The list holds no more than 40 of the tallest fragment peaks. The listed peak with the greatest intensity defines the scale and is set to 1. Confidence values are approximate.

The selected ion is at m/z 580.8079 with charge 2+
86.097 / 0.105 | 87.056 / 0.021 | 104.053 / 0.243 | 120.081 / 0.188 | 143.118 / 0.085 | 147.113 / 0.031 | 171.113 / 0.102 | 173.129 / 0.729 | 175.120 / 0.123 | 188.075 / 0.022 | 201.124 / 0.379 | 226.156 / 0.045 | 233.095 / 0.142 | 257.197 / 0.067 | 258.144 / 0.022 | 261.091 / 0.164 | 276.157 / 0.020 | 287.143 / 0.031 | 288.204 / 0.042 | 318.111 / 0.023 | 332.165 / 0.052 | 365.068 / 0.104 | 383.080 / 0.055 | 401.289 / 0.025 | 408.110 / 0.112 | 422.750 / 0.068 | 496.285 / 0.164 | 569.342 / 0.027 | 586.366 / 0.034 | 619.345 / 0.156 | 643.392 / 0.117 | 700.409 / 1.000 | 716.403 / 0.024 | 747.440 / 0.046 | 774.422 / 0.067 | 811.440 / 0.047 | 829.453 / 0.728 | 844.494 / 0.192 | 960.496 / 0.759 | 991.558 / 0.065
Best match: SIMEGGGQILR
Estimated probability: 99%
Modified residues: none; Molecular formula: C48H85N15O16S; Monoisotopic mass: 1159.6019 Da; Matched intensity: 74%; Bonds covered: 8 of 10; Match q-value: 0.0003; Source protein: RNA 3'-terminal phosphate cyclase (RTCA, O00442); Position in protein: 11-21; Observed mass: 1159.601 Da; Order taken from the database: S1-I2, G7-Q8
Fragment assignments: {"86.097": "immonium L/I", "104.053": "immonium M", "173.129": "a2", "175.120": "y1", "201.124": "b2", "233.095": "int(ME-CO)", "261.091": "int(ME)", "288.204": "y2", "318.111": "int(MEG)", "332.165": "b3", "401.289": "y3", "569.342": "y5-NH3", "586.366": "y5", "643.392": "y6", "700.409": "y7", "811.440": "y8-H2O", "829.453": "y8", "960.496": "y9"}
Likely interfering peptide: AVFPKPFVEK [z=2] - y1 147.113, b2 171.113, y2 276.157, y5 619.345, y6 747.440, y7 844.494, y8 991.558

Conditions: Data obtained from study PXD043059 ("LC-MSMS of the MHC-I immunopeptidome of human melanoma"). Source species: Homo sapiens. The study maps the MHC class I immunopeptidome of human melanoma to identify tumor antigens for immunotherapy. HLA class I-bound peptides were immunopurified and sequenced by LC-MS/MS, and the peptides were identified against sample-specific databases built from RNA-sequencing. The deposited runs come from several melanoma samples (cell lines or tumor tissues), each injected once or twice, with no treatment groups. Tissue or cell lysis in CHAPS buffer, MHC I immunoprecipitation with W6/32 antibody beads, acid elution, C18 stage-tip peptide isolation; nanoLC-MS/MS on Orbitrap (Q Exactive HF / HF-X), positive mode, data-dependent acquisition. Conditions of this sample: extract: MHC class I immunoprecipitated peptides. Was there a digestion step? No, the peptides were measured without protease treatment.